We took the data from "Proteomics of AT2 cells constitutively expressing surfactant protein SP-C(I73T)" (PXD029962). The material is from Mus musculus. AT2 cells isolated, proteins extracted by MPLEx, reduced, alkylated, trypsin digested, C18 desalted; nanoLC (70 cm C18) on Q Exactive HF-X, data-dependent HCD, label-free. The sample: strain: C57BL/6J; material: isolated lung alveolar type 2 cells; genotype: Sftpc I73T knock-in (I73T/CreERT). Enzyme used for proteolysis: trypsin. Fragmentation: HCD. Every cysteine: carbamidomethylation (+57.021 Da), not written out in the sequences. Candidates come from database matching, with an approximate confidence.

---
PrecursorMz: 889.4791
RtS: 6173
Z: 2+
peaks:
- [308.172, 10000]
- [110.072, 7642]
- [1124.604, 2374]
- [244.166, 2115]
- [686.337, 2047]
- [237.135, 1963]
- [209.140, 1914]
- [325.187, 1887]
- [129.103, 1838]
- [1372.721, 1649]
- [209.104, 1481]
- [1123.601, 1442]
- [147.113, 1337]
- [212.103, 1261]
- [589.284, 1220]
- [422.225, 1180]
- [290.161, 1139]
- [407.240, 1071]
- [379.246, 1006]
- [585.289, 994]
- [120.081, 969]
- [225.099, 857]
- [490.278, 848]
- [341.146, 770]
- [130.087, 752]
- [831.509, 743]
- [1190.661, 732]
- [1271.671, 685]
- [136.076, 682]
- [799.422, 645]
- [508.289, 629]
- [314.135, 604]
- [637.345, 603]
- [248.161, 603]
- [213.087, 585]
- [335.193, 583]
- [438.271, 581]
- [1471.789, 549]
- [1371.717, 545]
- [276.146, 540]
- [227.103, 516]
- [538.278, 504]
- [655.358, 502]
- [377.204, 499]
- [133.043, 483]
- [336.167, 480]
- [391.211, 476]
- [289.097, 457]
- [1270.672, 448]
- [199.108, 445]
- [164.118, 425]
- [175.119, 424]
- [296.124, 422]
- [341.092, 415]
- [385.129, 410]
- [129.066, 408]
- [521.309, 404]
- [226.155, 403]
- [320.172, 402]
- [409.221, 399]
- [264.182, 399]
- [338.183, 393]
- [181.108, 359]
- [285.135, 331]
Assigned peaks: {"110.072": "imm. H", "120.081": "imm. F", "129.103": "y1-H2O", "130.087": "y1-NH3", "136.076": "imm. Y", "147.113": "y1", "181.108": "int. AH-CO", "209.104": "int. AH", "209.140": "int. HV-CO", "212.103": "int. PN", "237.135": "int. HV", "248.161": "y2", "290.161": "b3-H2O", "308.172": "b3", "320.172": "int. HVT-H2O", "325.187": "int. PNL", "335.193": "y3", "338.183": "int. HVT", "379.246": "a4", "407.240": "b4", "409.221": "int. AHVT", "422.225": "y4", "438.271": "int. PNLI", "508.289": "b5", "585.289": "y5", "637.345": "b6-H2O", "655.358": "b6", "686.337": "y6", "799.422": "y7", "1123.601": "y10", "1270.672": "y11", "1271.671": "y11 isotope", "1371.717": "y12"}
Candidate: VAHVTFPNLITYSSTK
Match confidence: 99%
Theoretical neutral mass: 1776.9410 Da; Error: +1.5 ppm; Backbone bonds with an ion: 11 of 15; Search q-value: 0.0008; Protein match: Carbonyl reductase [NADPH] 2 (Cbr2, P08074); Residues: 138-153; Measured neutral mass: 1776.944 Da; Residues whose order the peaks leave open: V1-H3, P7-L9